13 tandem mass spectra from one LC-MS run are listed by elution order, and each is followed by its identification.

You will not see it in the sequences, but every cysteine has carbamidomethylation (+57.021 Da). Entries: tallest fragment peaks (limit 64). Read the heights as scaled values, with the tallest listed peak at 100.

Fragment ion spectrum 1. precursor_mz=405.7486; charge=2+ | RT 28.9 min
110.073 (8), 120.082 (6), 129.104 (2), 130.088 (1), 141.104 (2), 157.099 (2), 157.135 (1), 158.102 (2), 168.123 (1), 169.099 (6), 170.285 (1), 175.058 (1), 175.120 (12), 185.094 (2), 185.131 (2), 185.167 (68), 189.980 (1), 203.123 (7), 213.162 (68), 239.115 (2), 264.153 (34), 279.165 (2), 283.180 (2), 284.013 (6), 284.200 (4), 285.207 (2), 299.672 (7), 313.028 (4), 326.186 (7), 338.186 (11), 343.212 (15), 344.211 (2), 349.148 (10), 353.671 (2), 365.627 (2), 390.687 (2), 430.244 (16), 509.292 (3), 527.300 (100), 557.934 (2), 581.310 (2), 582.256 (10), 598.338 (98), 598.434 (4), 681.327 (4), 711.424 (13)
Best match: VLAPSPAR (confident)
Modifications: none | Error: +8.3 ppm | Precursor neutral mass: 809.483 Da | Residues whose order the peaks leave open: P6-A7
Fragment matches: 527.300 is y5, 598.338 is y6, 185.167 is a2, 213.162 is b2, 264.153 is y5^2+, 430.244 is y4, 343.212 is y3, 711.424 is y7, 175.120 is y1, 299.672 is y6^2+, 326.186 is y3-17, 169.099 is internal AP, 284.200 is b3, 509.292 is y5-18, 581.310 is y6-17, 141.104 is internal AP-28, 185.094 is internal PS, 157.099 is internal PS-28, 185.131 is internal LA, 157.135 is internal LA-28

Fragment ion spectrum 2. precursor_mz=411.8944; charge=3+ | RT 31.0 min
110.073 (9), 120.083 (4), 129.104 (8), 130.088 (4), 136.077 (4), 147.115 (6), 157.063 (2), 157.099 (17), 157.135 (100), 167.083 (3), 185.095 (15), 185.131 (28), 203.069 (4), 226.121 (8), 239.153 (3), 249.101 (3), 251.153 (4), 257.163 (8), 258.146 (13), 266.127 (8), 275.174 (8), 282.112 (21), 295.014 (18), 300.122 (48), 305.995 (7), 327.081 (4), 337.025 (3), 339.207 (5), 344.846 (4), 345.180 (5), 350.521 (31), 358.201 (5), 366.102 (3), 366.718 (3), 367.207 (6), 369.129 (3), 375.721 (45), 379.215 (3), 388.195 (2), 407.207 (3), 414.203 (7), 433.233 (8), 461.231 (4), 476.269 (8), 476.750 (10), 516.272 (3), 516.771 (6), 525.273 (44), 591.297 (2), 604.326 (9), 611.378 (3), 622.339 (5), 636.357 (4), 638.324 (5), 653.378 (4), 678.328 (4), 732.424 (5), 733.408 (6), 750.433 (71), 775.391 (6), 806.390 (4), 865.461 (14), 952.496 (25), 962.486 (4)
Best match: ALPSDPQLHQK (confident)
Modifications: none | Error: +8.1 ppm | Precursor neutral mass: 1232.661 Da | Residues whose order the peaks leave open: A1-L2, Q7-H9
Fragment matches: 157.135 is a2, 750.433 is y6, 300.122 is internal PSD, 375.721 is y6^2+, 525.273 is y9^2+, 350.521 is y9^3+, 185.131 is b2, 952.496 is y8, 282.112 is internal PSD-18, 157.099 is internal PS-28, 185.095 is internal PS, 865.461 is y7, 258.146 is y2-17, 476.750 is y8^2+, 110.073 is imm. H, 604.326 is internal PQLHQ, 226.121 is internal PQ, 275.174 is y2, 266.127 is internal HQ, 129.104 is y1-18, 476.269 is internal PQLH, 257.163 is y2-18, 433.233 is y7^2+, 733.408 is y6-17, 367.207 is y6-17^2+, 147.115 is y1, 339.207 is internal PQL, 638.324 is internal PSDPQL, 130.088 is y1-17, 653.378 is y5, 251.153 is internal LH, 636.357 is y5-17, 203.069 is internal SD, 379.215 is internal QLH, 167.083 is internal PS-18, 516.272 is y9-18^2+

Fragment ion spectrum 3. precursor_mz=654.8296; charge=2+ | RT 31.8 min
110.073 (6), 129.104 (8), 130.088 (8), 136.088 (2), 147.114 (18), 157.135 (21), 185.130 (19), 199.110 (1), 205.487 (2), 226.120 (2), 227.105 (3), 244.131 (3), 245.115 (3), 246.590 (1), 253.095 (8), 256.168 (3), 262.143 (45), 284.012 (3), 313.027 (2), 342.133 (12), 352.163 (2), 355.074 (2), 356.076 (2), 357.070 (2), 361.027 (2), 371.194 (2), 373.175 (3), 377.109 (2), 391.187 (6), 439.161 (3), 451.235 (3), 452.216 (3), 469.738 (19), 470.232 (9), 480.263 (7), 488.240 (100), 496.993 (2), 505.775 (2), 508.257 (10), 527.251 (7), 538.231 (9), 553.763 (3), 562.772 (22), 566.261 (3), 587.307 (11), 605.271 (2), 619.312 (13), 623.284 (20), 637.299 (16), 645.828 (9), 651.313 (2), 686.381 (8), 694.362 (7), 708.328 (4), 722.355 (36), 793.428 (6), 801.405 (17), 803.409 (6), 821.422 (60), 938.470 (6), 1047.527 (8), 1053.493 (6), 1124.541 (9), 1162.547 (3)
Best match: ALADHDVVPEDK (confident)
Modifications: none | Error: +6.8 ppm | Precursor neutral mass: 1307.645 Da | Residues whose order the peaks leave open: none
Fragment matches: 488.240 is y4, 821.422 is b8, 262.143 is y2, 722.355 is b7, 562.772 is y10^2+, 157.135 is a2, 623.284 is b6, 185.130 is b2, 469.738 is y8^2+, 147.114 is y1, 801.405 is y7, 619.312 is y11^2+, 342.133 is internal PED, 587.307 is y5, 508.257 is b5, 470.232 is y4-18, 645.828 is parent-18^2+, 1124.541 is y10, 686.381 is y6, 129.104 is y1-18, 253.095 is internal DH, 1047.527 is b10, 130.088 is y1-17, 527.251 is y9^2+, 480.263 is a5, 694.362 is a7, 938.470 is y8, 391.187 is y3, 793.428 is a8, 110.073 is imm. H, 1053.493 is y9, 803.409 is b8-18, 451.235 is internal HDVV, 227.105 is internal PE, 439.161 is internal ADHD, 244.131 is y2-18, 553.763 is y10-18^2+, 1162.547 is b11, 373.175 is y3-18, 256.168 is b3, 245.115 is y2-17, 352.163 is internal HDV, 605.271 is b6-18, 371.194 is b4, 199.110 is internal PE-28

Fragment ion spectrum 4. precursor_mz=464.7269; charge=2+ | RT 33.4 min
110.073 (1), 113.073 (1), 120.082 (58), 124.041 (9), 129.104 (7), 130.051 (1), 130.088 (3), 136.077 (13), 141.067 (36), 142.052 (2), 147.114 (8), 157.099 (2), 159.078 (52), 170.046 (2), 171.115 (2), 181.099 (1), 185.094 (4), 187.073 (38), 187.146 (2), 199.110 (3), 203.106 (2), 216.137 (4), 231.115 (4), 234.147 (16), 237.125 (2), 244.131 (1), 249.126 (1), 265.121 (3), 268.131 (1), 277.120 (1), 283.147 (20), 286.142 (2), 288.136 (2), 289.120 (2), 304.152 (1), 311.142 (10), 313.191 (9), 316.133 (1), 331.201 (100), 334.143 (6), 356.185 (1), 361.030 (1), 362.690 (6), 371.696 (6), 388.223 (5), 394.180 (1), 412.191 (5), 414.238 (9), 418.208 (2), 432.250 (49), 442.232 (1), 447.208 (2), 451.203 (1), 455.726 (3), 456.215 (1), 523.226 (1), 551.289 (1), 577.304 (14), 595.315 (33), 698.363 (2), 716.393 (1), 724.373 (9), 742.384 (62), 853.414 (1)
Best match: GEFYTPSK (confident)
Modifications: none | Error: +5.9 ppm | Precursor neutral mass: 927.439 Da | Residues whose order the peaks leave open: G1-E2
Fragment matches: 331.201 is y3, 742.384 is y6, 120.082 is imm. F, 159.078 is a2, 432.250 is y4, 187.073 is b2, 595.315 is y5, 283.147 is internal FY-28, 234.147 is y2, 577.304 is y5-18, 136.077 is imm. Y, 311.142 is internal FY, 414.238 is y4-18, 313.191 is y3-18, 724.373 is y6-18, 147.114 is y1, 129.104 is y1-18, 371.696 is y6^2+, 334.143 is b3, 362.690 is y6-18^2+, 412.191 is internal FYT, 216.137 is y2-18, 185.094 is internal PS, 199.110 is internal TP, 130.088 is y1-17, 455.726 is parent-18^2+, 265.121 is internal YT, 237.125 is internal YT-28, 286.142 is internal TPS, 157.099 is internal PS-28, 171.115 is internal TP-28, 316.133 is b3-18, 456.215 is parent-17^2+, 268.131 is internal TPS-18, 853.414 is y7-18, 394.180 is internal FYT-18, 249.126 is internal EF-28, 277.120 is internal EF, 181.099 is internal TP-18

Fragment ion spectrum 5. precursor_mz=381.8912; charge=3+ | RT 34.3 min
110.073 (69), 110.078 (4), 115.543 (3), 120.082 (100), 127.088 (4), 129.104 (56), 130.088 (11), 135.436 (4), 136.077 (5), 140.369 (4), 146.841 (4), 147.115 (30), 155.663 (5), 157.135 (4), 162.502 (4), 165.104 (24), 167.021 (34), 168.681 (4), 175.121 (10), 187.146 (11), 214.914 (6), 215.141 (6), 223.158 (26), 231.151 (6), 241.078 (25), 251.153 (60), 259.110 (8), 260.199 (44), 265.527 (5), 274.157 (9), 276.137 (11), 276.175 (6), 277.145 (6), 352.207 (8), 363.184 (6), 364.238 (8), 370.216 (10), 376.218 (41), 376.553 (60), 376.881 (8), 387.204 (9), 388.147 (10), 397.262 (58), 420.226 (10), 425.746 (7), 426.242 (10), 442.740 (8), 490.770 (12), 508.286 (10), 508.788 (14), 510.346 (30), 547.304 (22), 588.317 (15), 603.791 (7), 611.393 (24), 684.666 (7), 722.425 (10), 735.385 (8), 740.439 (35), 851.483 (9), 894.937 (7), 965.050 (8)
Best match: KFQETLHLK (confident)
Modifications: none | Error: +6.1 ppm | Precursor neutral mass: 1142.652 Da | Residues whose order the peaks leave open: none
Fragment matches: 120.082 is imm. F, 110.073 is imm. H, 251.153 is internal LH, 397.262 is y3, 129.104 is y1-18, 260.199 is y2, 376.218 is parent-17^3+, 740.439 is y6, 510.346 is y4, 147.115 is y1, 223.158 is internal LH-28, 611.393 is y5, 490.770 is b8-17^2+, 187.146 is internal TL-28, 276.137 is internal FQ, 130.088 is y1-17, 508.286 is y8^2+, 426.242 is y7-17^2+, 722.425 is y6-18, 851.483 is y7-17, 387.204 is b3-17, 442.740 is b7^2+, 364.238 is internal LHL, 425.746 is y7-18^2+, 276.175 is b2, 215.141 is internal TL

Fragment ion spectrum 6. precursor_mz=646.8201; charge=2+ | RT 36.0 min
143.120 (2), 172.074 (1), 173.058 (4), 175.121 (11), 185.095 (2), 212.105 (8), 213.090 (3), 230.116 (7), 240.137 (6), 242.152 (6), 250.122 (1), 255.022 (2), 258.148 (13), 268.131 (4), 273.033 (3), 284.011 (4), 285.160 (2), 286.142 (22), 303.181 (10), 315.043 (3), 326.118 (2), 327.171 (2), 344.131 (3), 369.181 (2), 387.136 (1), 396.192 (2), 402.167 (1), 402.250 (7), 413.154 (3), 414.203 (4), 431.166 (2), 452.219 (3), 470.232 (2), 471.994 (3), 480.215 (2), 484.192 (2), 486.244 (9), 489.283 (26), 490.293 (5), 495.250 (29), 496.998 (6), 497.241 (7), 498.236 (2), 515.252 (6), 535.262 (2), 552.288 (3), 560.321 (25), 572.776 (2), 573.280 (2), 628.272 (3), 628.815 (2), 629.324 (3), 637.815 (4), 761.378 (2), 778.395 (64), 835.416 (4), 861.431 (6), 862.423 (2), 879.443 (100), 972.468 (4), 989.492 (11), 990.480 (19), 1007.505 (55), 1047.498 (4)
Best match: N[Deamidated]GIQTMSASVQR (confident)
Modifications: deamidation on N1 | Error: +5.1 ppm | Precursor neutral mass: 1291.626 Da | Residues whose order the peaks leave open: N1-G2, M6-S7
Fragment matches: 879.443 is y8, 778.395 is y7, 1007.505 is y9, 495.250 is y9-18^2+, 489.283 is y4, 560.321 is y5, 286.142 is b3, 990.480 is y9-17, 258.148 is a3, 989.492 is y9-18, 175.121 is y1, 303.181 is y2, 212.105 is internal QT-18, 230.116 is internal QT, 497.241 is b5-18, 402.250 is y3, 242.152 is internal IQ, 861.431 is y8-18, 515.252 is b5, 637.815 is parent-18^2+, 414.203 is b4, 268.131 is b3-18, 173.058 is b2, 552.288 is y10-17^2+, 862.423 is y8-17, 396.192 is b4-18

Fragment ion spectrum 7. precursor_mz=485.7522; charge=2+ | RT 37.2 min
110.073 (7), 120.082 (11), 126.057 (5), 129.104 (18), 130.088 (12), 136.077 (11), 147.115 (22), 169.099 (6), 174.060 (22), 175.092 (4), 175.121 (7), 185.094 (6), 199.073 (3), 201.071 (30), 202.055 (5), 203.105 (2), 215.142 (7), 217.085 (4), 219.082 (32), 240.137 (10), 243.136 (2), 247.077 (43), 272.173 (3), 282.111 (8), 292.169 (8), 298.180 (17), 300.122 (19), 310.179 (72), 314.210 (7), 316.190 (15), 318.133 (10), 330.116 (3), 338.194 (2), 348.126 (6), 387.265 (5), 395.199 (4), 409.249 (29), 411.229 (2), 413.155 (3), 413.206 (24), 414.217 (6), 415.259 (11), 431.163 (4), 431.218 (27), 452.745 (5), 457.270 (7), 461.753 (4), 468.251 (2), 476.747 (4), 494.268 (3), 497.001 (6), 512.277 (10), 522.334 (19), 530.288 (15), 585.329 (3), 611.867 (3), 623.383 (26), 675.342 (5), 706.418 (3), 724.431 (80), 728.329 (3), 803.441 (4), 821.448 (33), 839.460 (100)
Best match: MDTTLVYK (confident)
Modifications: none | Error: +5.9 ppm | Precursor neutral mass: 969.490 Da | Residues whose order the peaks leave open: none
Fragment matches: 839.460 is y7, 724.431 is y6, 310.179 is y2, 247.077 is b2, 821.448 is y7-18, 219.082 is a2, 409.249 is y3, 431.218 is internal DTTL, 623.383 is y5, 147.115 is y1, 522.334 is y4, 300.122 is internal DTT-18, 129.104 is y1-18, 298.180 is internal TTL-18, 316.190 is internal TTL, 130.088 is y1-17, 136.077 is imm. Y, 415.259 is internal TTLV, 318.133 is internal DTT, 292.169 is y2-18, 314.210 is internal TLV, 215.142 is internal TL, 185.094 is internal TT-18, 348.126 is b3, 217.085 is internal DT, 431.163 is b4-18, 476.747 is parent-18^2+, 199.073 is internal DT-18, 706.418 is y6-18, 330.116 is b3-18, 203.105 is internal TT, 411.229 is y7-18^2+

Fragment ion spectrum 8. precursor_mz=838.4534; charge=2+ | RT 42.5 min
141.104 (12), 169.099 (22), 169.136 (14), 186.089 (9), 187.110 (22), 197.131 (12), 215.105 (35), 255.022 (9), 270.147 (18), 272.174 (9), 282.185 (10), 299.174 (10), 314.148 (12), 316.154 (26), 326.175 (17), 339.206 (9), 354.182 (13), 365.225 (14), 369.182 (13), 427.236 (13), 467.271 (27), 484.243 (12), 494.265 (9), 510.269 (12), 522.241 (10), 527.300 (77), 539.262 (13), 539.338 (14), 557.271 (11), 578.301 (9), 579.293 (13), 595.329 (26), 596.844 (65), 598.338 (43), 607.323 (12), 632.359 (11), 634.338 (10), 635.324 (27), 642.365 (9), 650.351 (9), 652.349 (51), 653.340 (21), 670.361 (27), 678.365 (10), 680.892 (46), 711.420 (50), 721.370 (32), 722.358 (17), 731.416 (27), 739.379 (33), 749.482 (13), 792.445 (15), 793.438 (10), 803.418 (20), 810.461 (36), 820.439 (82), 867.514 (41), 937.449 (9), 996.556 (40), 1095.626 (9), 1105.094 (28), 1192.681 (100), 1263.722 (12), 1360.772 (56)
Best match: DVTPAPVEGVLAPSPAR (fairly confident)
Modifications: none | Error: -1.1 ppm | Precursor neutral mass: 1674.892 Da | Residues whose order the peaks leave open: D1-V2, G9-V10, P13-R17
Fragment matches: 1192.681 is y12, 527.300 is y5, 596.844 is y12^2+, 1360.772 is y14, 711.420 is y7, 680.892 is y14^2+, 598.338 is y6, 867.514 is y9, 996.556 is y10, 215.105 is b2, 731.416 is y15^2+, 316.154 is b3, 187.110 is a2, 169.099 is internal PA, 270.147 is internal TPA, 326.175 is internal PVE, 169.136 is internal PV-28, 365.225 is internal PAPV, 1263.722 is y13, 510.269 is y5-17, 197.131 is internal PV, 141.104 is internal PA-28, 484.243 is b5, 632.359 is y13^2+, 282.185 is internal LAP, 494.265 is internal PAPVE, 1095.626 is y11

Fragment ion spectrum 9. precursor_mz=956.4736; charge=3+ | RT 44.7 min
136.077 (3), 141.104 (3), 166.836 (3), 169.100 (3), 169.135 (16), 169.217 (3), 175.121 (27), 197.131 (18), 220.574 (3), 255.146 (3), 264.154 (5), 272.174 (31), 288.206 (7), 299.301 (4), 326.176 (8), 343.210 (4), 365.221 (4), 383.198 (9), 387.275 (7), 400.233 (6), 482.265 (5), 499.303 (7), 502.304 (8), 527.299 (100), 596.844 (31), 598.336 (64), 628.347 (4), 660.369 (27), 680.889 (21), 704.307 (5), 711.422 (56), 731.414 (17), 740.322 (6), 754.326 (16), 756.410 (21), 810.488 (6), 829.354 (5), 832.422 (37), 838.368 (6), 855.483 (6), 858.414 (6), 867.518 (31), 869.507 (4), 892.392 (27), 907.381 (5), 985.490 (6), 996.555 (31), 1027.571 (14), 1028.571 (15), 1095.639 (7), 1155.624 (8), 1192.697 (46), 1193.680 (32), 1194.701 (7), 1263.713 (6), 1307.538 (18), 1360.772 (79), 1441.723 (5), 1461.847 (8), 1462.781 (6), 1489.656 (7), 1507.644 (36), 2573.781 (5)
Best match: GTGLRCRSCSGDVTPAPVEGVLAPSPAR (fairly confident)
Modifications: only the fixed ones | Error: -6.6 ppm | Precursor neutral mass: 2866.399 Da | Residues whose order the peaks leave open: G1-V13, P24-S25, P26-A27
Fragment matches: 527.299 is y5, 1360.772 is y14, 598.336 is y6, 711.422 is y7, 996.555 is y10, 596.844 is y12^2+, 867.518 is y9, 175.121 is y1, 680.889 is y14^2+, 197.131 is internal PV, 731.414 is y15^2+, 169.135 is internal PV-28, 383.198 is internal PVEG, 326.176 is internal PVE, 1095.639 is y11, 1263.713 is y13, 810.488 is y8, 482.265 is internal PVEGV, 264.154 is y5^2+, 365.221 is internal PAPV, 343.210 is y3, 169.100 is internal PA, 255.146 is y5-18^2+, 141.104 is internal PA-28

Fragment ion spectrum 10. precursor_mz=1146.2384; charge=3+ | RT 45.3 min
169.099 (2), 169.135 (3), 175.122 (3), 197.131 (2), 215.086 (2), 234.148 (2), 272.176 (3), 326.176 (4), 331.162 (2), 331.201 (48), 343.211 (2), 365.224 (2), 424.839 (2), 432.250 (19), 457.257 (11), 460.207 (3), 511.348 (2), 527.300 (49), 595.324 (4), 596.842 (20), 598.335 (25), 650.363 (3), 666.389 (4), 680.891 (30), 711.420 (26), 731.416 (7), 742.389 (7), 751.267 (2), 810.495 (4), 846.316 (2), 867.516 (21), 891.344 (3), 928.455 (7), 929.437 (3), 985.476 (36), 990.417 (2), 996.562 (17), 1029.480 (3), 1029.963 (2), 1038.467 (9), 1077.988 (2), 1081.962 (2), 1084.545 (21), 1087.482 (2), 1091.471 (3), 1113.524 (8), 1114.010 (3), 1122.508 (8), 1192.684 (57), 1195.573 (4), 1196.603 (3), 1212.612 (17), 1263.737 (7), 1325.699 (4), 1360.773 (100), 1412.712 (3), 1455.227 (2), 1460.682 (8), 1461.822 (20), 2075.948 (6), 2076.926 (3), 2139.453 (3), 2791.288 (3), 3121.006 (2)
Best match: AGTSRPGTGLRCRSCSGDVTPAPVEGVLAPSPAR (fairly confident)
Modifications: only the fixed ones | Error: -4.8 ppm | Precursor neutral mass: 3435.693 Da | Residues whose order the peaks leave open: A1-V19, P23-V24, P30-S31, P32-A33
Fragment matches: 1360.773 is y14, 1192.684 is y12, 527.300 is y5, 680.891 is y14^2+, 711.420 is y7, 598.335 is y6, 867.516 is y9, 596.842 is y12^2+, 1461.822 is y15, 996.562 is y10, 1212.612 is b24-17^2+, 1263.737 is y13, 731.416 is y15^2+, 326.176 is internal PVE, 810.495 is y8, 1196.603 is b12-18, 169.135 is internal PV-28, 175.122 is y1, 169.099 is internal PA, 197.131 is internal PV, 343.211 is y3, 365.224 is internal PAPV

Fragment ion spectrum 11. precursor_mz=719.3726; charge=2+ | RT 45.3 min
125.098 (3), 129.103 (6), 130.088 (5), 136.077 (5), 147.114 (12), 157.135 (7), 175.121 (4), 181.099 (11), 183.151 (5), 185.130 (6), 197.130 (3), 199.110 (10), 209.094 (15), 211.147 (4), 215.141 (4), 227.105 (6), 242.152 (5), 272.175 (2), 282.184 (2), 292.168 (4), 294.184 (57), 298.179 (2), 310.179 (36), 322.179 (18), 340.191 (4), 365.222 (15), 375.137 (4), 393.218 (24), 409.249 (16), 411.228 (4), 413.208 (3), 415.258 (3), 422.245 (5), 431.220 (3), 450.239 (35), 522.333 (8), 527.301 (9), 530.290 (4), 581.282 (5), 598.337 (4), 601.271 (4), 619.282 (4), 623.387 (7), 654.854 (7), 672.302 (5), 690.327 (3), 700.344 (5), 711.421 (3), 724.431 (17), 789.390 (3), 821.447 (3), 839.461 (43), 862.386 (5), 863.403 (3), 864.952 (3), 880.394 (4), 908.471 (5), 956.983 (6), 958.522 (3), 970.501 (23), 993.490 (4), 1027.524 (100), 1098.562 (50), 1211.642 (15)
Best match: EPLAGMDTTLVYK (confident)
Modifications: none | Error: +5.9 ppm | Precursor neutral mass: 1436.731 Da | Residues whose order the peaks leave open: none
Fragment matches: 1027.524 is y9, 1098.562 is y10, 839.461 is y7, 310.179 is y2, 450.239 is b5-18, 393.218 is b4-18, 970.501 is y8, 322.179 is b3-18, 724.431 is y6, 409.249 is y3, 1211.642 is y11, 209.094 is b2-18, 147.114 is y1, 199.110 is a2, 522.333 is y4, 157.135 is internal LA-28, 654.854 is y12^2+, 623.387 is y5, 185.130 is internal LA, 129.103 is y1-18, 227.105 is b2, 136.077 is imm. Y, 130.088 is y1-17, 242.152 is internal LAG, 183.151 is internal PL-28, 581.282 is b6-18, 215.141 is internal TL, 211.147 is internal PL, 340.191 is b3, 411.228 is b4, 375.137 is internal AGMD, 292.168 is y2-18, 821.447 is y7-18, 415.258 is internal TTLV, 431.220 is internal DTTL, 197.130 is internal TL-18, 282.184 is internal PLA

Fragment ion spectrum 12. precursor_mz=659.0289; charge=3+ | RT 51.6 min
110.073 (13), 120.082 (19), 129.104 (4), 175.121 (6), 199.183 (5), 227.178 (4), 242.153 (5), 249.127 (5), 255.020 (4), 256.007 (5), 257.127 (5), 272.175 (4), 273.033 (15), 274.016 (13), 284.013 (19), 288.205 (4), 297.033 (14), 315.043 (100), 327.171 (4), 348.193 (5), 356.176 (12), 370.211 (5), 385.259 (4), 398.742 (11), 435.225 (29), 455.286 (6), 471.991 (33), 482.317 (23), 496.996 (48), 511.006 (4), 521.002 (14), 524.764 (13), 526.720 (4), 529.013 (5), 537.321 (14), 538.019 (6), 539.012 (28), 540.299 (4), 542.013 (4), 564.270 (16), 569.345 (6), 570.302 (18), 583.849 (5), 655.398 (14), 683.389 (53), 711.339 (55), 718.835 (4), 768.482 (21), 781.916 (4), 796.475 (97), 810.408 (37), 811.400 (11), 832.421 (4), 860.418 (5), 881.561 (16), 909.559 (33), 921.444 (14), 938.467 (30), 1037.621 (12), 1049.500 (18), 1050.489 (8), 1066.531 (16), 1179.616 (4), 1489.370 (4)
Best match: RGAVEGILIQQVFESGGSK (confident)
Modifications: none | Error: +5.8 ppm | Precursor neutral mass: 1974.065 Da | Residues whose order the peaks leave open: R1-G6, G16-K19
Fragment matches: 796.475 is b8, 711.339 is y7, 683.389 is b7, 810.408 is y8, 909.559 is b9, 938.467 is y9, 435.225 is y5, 768.482 is a8, 120.082 is imm. F, 570.302 is b6, 1049.500 is y10-17, 564.270 is y6, 1066.531 is y10, 881.561 is a9, 921.444 is y9-17, 655.398 is a7, 524.764 is y10-18^2+, 356.176 is y7^2+, 1037.621 is b10, 398.742 is b8^2+, 455.286 is b9^2+, 242.153 is internal IQ, 370.211 is internal IQQ, 199.183 is internal IL-28, 257.127 is internal QQ, 348.193 is y4, 129.104 is y1-18, 1179.616 is y11, 227.178 is internal IL

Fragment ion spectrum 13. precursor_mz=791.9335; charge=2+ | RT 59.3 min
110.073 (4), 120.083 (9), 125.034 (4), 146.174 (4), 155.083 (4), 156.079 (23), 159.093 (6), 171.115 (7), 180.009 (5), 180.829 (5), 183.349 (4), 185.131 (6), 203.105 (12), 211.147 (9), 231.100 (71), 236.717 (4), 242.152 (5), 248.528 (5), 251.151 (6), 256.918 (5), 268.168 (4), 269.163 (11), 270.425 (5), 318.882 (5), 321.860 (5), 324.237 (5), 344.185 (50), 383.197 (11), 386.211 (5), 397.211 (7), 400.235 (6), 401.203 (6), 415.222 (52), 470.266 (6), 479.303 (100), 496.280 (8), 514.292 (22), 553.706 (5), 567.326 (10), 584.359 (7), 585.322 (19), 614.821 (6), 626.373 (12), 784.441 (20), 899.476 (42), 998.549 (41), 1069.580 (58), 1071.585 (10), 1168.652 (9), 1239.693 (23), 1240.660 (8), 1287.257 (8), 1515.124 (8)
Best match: TEIAVAVDSAFPLLH (confident)
Modifications: none | Error: +7.7 ppm | Precursor neutral mass: 1581.852 Da | Residues whose order the peaks leave open: T1-E2, S9-A10, P12-L13
Fragment matches: 479.303 is y4, 231.100 is b2, 1069.580 is y10, 415.222 is b4, 344.185 is b3, 899.476 is y8, 998.549 is y9, 156.079 is y1, 1239.693 is y12, 514.292 is b5, 784.441 is y7, 626.373 is y5, 203.105 is a2, 269.163 is y2, 1168.652 is y11, 120.083 is imm. F, 211.147 is internal PL, 496.280 is b5-18, 171.115 is internal AV, 397.211 is b4-18, 251.151 is y2-18, 185.131 is internal IA, 242.152 is internal AVA, 110.073 is imm. H

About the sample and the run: Biological source: Homo sapiens. The peptide ions were fragmented by HCD.